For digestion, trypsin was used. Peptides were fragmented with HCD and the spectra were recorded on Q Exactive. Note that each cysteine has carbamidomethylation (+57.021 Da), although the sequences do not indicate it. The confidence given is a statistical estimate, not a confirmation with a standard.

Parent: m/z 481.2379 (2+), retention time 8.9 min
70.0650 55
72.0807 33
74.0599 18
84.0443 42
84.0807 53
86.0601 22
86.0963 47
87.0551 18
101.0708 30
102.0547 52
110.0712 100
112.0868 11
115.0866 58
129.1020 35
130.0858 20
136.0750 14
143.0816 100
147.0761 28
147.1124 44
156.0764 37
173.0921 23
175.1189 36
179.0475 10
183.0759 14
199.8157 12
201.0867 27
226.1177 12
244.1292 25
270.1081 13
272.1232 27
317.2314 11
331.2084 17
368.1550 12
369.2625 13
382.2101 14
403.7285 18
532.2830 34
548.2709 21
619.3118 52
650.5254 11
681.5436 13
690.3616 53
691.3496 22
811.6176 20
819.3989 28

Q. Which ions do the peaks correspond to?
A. 175.1189 (y1), 331.2084 (y3), 532.2830 (y5), 619.3118 (y6), 690.3616 (y7), 819.3989 (y8), 143.0816 (b2), 272.1232 (b3), 115.0866 (a2), 244.1292 (a3), 72.0807 (immonium V), 84.0443 (immonium E-H2O), 87.0551 (immonium N), 102.0547 (immonium E), 112.0868 (immonium R-NH3)

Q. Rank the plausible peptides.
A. AAEASSNGVR
Probability correct: 0.99

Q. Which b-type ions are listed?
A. b2 and b3.

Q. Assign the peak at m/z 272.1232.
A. The peak at m/z 272.1232 belongs to b3, i.e. the first 3 residues (AAE), charge 1+.

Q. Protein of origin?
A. Alpha-galactosidase (Q9LIN8, Arabidopsis thaliana), residues 583 to 592 (other genes whose proteins hold it: 2).

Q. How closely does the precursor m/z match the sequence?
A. The expected m/z is 481.2385, making the error -1.3 ppm.